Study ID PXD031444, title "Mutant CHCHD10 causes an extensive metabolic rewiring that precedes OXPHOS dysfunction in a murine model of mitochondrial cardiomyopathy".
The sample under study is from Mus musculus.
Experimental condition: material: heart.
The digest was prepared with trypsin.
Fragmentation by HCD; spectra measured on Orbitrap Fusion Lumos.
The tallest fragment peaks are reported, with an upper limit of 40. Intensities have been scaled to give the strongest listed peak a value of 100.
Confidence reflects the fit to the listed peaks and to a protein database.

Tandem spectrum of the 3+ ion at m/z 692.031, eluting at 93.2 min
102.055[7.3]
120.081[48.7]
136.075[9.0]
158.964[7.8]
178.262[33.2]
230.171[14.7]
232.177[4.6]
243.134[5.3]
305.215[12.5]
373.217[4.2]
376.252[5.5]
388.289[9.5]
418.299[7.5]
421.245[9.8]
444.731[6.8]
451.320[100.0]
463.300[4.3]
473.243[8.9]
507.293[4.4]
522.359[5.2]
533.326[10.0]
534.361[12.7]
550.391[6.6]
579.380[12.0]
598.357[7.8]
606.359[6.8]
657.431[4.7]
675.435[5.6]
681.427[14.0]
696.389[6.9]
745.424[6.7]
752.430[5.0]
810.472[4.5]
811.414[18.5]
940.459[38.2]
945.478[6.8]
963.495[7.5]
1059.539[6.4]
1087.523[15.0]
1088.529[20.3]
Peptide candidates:
#1 [+304.2071]-IDYDEFLEFM[+15.9949]K[+304.2071]: 99%
PTMs: a TMTpro tag on the N-terminus, oxidation on M10 and a TMTpro tag on K11
Formula: C84[13C]14H146N14[15N]4O28S
Calculated monoisotopic mass: 2073.0626 Da
Share of listed intensity explained: 68%
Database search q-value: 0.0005
Source protein: Troponin C, slow skeletal and cardiac muscles (Tnnc1, P19123)
Location: 148-158
Measured neutral mass: 2073.071 Da
Peak labels: 102.055 (immonium E), 120.081 (immonium F), 136.075 (immonium Y), 243.134 (internal LE), 305.215 (cleaved tag), 373.217 (y3²⁺), 418.299 (b1), 451.320 (y1), 533.326 (b2), 534.361 (y2-CH4SO), 598.357 (y2), 681.427 (y3-CH4SO), 696.389 (b3), 745.424 (y3), 810.472 (y4-CH4SO), 811.414 (b4), 940.459 (b5), 1059.539 (a6), 1087.523 (b6), 1088.529 (b6 13C)